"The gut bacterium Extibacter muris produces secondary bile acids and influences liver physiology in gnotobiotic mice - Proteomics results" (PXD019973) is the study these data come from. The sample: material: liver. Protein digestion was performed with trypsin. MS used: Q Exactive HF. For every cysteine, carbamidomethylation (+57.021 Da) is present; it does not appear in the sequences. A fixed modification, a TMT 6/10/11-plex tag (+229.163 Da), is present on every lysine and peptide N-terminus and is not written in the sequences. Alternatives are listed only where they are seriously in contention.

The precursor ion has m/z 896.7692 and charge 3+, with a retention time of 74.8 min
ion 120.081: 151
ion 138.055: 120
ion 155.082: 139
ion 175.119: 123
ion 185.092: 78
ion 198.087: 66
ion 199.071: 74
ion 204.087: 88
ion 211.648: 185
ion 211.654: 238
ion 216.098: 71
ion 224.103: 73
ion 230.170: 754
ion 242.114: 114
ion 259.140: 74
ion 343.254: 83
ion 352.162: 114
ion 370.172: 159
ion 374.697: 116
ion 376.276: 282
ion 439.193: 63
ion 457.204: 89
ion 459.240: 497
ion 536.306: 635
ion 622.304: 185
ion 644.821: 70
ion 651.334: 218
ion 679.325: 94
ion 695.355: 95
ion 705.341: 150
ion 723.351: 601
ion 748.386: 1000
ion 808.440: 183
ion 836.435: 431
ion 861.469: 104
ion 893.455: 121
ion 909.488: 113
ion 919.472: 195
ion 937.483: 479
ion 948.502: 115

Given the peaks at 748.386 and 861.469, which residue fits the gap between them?
With a residue mass of 113.084, leucine or isoleucine (L/I) matches the gap of 113.083.

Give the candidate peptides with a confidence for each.
GGDYTLTPGSQSSEMSLPDCK (confident, 99%)

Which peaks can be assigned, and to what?
internal-PG at 155.082, internal-SQ-H2O at 198.087, internal-SQ at 216.098, internal-PGS-H2O at 224.103, intact tag at 230.170, internal-PGS at 242.114, internal-PGSQ at 370.172, y4++ at 374.697, y1+ at 376.276, internal-PGSQS at 457.204, b3+ at 459.240, y2+ at 536.306, b4+ at 622.304, y3+ at 651.334, a5+ at 695.355, b5-H2O+ at 705.341, b5+ at 723.351, y4+ at 748.386, a6+ at 808.440, b6+ at 836.435, y5+ at 861.469, a7+ at 909.488, b7-H2O+ at 919.472, b7+ at 937.483, y6+ at 948.502

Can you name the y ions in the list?
y1, y2, y3, y4, y5 and y6.

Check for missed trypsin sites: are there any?
Missed cleavages: none.

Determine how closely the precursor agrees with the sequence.
Compared with the calculated m/z (896.7681), the error amounts to +1.2 ppm.